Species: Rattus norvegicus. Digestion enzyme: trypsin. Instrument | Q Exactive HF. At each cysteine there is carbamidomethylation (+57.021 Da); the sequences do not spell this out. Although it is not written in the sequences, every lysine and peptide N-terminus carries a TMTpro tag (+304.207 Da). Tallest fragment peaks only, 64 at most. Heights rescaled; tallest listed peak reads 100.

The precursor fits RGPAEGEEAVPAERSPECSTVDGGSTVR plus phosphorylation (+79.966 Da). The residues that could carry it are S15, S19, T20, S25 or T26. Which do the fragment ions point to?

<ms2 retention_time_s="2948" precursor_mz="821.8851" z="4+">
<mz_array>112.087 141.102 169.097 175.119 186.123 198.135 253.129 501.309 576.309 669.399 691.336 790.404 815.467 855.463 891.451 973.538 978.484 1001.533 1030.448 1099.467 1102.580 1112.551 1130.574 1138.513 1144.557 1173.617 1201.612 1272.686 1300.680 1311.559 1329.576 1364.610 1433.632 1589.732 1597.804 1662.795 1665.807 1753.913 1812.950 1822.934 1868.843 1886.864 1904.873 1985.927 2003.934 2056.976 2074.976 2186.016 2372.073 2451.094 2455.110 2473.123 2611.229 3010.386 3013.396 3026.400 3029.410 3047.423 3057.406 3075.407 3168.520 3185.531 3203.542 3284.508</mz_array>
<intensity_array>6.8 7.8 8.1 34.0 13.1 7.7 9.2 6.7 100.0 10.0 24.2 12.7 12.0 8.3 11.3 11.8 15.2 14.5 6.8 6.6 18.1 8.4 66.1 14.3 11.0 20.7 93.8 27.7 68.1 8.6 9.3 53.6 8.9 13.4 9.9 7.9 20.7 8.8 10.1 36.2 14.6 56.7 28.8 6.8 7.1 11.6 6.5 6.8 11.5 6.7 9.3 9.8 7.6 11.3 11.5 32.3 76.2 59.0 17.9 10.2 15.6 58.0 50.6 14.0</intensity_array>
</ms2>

Modified at S15: RGPAEGEEAVPAERS(ph)PECSTVDGGSTVR. With the modification on S15 there is a fit to y10 at 978.484, y11 at 1138.513 and y13 at 1364.610; with it on S19 there is not. Evidence: y10 at 978.484, y11 at 1138.513 and y13 at 1364.610. Fits S15. Does not fit T20. The site that agrees with y6 at 576.309, y7 at 691.336 and y13 at 1364.610 is S15 and not S25.

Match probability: 0.99
Fragment matches: 175.119 -> y1 +R, 576.309 -> y6, 691.336 -> y7 +D, 790.404 -> y8 +V, 891.451 -> y9 +T, 978.484 -> y10 +S, 1138.513 -> y11 +C, 1364.610 -> y13 +PE, 815.467 -> b5, 1001.533 -> b7 +GE, 1130.574 -> b8 +E, 1201.612 -> b9 +A, 1300.680 -> b10 +V, 1597.804 -> b13 +PAE, 1753.913 -> b14 +R, 1433.632 -> y14-H3PO4, 1589.732 -> y15-H3PO4, 1886.864 -> y18-H3PO4, 1985.927 -> y19-H3PO4, 2056.976 -> y20-H3PO4, 2186.016 -> y21-H3PO4, 2372.073 -> y23-H3PO4, 501.309 -> b2-NH3, 669.399 -> b4-NH3, 855.463 -> b6-NH3, 1822.934 -> b15-H3PO4, 2611.229 -> b22-H3PO4, 973.538 -> a7, 1102.580 -> a8, 1173.617 -> a9, 1272.686 -> a10, 3284.508 -> parent, 141.102 -> int(PA-CO), 169.097 -> int(PA), 112.087 -> immonium R-NH3